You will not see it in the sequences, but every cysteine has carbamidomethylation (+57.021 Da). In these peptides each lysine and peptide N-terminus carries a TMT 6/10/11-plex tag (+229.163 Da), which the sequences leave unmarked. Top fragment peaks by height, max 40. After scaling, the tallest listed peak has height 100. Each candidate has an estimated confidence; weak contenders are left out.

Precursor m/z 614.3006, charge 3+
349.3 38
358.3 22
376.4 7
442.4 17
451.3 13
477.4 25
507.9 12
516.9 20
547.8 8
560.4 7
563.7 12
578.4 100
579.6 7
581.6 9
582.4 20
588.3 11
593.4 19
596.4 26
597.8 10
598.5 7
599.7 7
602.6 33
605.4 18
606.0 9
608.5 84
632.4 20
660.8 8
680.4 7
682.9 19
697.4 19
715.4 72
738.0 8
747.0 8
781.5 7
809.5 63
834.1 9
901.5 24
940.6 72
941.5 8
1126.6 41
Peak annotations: y3 +SSR 349.3 | y4 +Q 477.4 | y5 +T 578.4 | y6 +H 715.4 | y6++ 358.3 | y7 +W 901.5 | y7++ 451.3 | y8++ +M 516.9 | y9++ +E 581.6 | b3 +SIY 593.4 | b4 +S 680.4 | b5 +E 809.5 | b6 +M 940.6 | b7 +W 1126.6 | b7++ 563.7 | b8++ +H 632.4 | b9++ +T 682.9 | b10++ +Q 747.0 | b12++ +SS 834.1 | y5-H2O 560.4 | y7-H2O++ 442.4 | y8-H2O++ 507.9 | b10-H2O++ 738.0 | y6-H2O or y11-H2O++ 697.4 | precursor-H2O+++ 608.5 | y5 iso1 579.6 | b6 iso1 941.5
Best hit: SIYSEMWHTQSSR, probability 99%
Modified residues: only the fixed ones
Intensity explained: 82%
Backbone bonds with an ion: 9 of 12
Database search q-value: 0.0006
Protein match: Iron-sulfur clusters transporter ABCB7, mitochondrial (ABCB7, O75027)
Location: 699-711
Species: Homo sapiens
Precursor neutral mass: 1839.880 Da
Cleavage: one end was not made by the enzyme
Order taken from the database: S1-Y3

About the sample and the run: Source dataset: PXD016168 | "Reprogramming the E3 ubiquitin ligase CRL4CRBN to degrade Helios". The sample under study is from Homo sapiens. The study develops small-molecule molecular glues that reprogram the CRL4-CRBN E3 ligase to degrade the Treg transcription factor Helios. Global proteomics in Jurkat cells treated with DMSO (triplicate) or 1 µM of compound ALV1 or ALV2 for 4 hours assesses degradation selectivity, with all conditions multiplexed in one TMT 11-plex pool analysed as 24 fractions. Protein digestion was performed with trypsin. Precursors were fragmented using CID; instrument: Orbitrap Fusion Lumos. Fragment tolerance: 0.5 m/z.